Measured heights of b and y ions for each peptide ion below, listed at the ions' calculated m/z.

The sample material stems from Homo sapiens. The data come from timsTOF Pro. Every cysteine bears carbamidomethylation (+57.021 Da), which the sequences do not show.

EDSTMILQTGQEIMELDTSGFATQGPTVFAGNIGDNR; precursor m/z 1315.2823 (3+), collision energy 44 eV
461.21 73 y4
564.20 64 b5
574.29 100 y5
659.33 84 y13++
677.28 39 b6
745.36 48 y7
790.37 29 b7
809.40 75 y16++
816.40 83 y8
882.94 52 y17++
911.45 81 y18++
918.42 32 b8
963.46 29 y9
1019.47 43 b9
1063.00 59 y21++
1204.55 52 b11
1249.58 86 y24++
1306.13 54 y25++
1317.65 42 y13
1333.59 37 b12
1445.71 20 y14
1513.71 70 y29++
1546.76 50 y15

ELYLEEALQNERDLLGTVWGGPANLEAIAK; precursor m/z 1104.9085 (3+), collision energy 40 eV
406.20 30 b3
463.77 56 y9++
531.31 62 y5
613.83 52 y12++
663.36 64 y13++
742.40 92 y15++
802.38 51 b13++
848.40 36 b7
858.93 29 b14++
915.47 51 b15++
926.53 39 y9
961.49 22 b8
983.55 35 y10
994.50 51 b17++
1040.57 15 y11
1044.04 41 b18++
1137.08 33 b19++
1165.59 11 b20++
1194.10 22 b21++
1226.65 100 y12
1268.68 5 y24++
1332.63 24 b11
1483.79 23 y15
1491.75 48 b27++

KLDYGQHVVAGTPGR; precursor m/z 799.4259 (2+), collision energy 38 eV
357.21 65 b3
558.30 100 y6
657.37 70 y7
705.36 36 b6
756.44 94 y8
842.42 51 b7
893.50 57 y9
941.48 52 b8
1040.55 49 b9
1269.66 57 b12

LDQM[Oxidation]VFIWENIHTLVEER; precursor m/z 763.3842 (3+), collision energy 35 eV
229.12 37 b2
555.80 100 y9++
769.90 91 y12++
822.40 88 b13++
843.44 99 y13++
1030.52 54 y16++
1088.03 68 y17++
1110.59 41 y9
1178.56 51 b9

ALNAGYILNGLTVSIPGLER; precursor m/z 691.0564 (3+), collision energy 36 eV
185.13 5 b2
286.16 57 y5++
304.16 49 y2
370.21 41 b4
417.25 38 y3
427.23 12 b5
474.27 25 y4
571.32 57 y5
571.33 100 y11++
590.29 46 b6
684.40 28 y6
703.38 41 b7
771.44 36 y7
816.46 38 b8
870.50 26 y8
971.55 37 y9
987.53 31 b10
1000.56 43 y19++
1084.64 12 y10

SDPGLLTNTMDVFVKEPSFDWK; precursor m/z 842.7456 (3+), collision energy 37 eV
333.19 60 y2
357.14 81 b4
448.22 87 y3
470.22 52 b5
568.29 97 y9++
583.31 72 b6
641.83 81 y10++
684.36 71 b7
779.37 8 y6
899.45 60 b9
908.41 41 y7
921.94 67 y15++
972.46 64 y16++
1029.01 100 y17++
1030.49 20 b10
1036.51 20 y8
1085.55 58 y18++
1114.06 49 y19++
1135.58 20 y9
1145.51 57 b11
1162.59 32 y20++

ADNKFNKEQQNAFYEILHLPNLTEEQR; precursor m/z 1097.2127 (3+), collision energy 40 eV
618.82 100 y10++
662.31 47 y5
690.32 56 b6
731.90 98 y12++
986.49 52 y8
1075.52 11 b9
1201.10 97 b20++

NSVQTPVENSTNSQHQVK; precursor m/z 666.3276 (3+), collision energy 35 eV
301.15 62 b3
429.21 77 b4
511.30 15 y4
530.26 52 b5
627.31 55 b6
636.30 66 y11++
726.38 58 b7
726.39 73 y6
734.36 100 y13++
784.89 71 y14++
840.43 76 y7
898.45 53 y16++
941.48 39 y8
1028.51 15 y9
1142.55 48 y10
1271.59 79 b12
1271.60 49 y11
1467.72 19 y13

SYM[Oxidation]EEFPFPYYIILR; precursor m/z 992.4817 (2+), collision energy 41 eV
527.18 96 b4
656.22 49 b5
677.43 100 y5
803.29 56 b6
1084.62 89 y8
1181.67 76 y9

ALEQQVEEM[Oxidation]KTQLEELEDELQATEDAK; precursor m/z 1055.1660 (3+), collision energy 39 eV
333.18 39 y3
442.23 13 b4
462.22 100 y4
563.27 96 y5
570.29 42 b5
634.30 44 y6
652.31 41 b11++
669.36 26 b6
762.36 48 y7
798.40 35 b7
837.41 32 b14++
866.91 49 y15++
875.45 30 y8
901.93 70 b15++
958.47 42 b16++
1022.99 71 b17++
1045.51 40 y18++
1080.50 51 b18++
1119.03 38 y19++
1119.52 16 y10
1145.03 20 b19++
1201.57 57 b20++
1202.57 55 b10
1248.07 40 y21++
1248.56 14 y11
1265.60 20 b21++
1297.60 50 y22++
1301.12 40 b22++
1416.16 35 b24++

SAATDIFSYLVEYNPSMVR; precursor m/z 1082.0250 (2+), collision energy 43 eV
405.23 39 y3
446.19 63 b5
559.27 26 b6
589.31 29 y5
703.36 39 y6
706.34 37 b7
793.37 100 b8
866.42 51 y7
956.44 16 b9
995.46 55 y8
1094.53 53 y9
1168.59 34 b11
1370.68 37 y11
1460.69 5 b13

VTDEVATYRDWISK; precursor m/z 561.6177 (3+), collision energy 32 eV
347.23 93 y3
445.19 96 b4
684.35 77 y11++
792.39 100 y13++
967.50 10 y7
1139.58 52 y9
1336.62 58 b11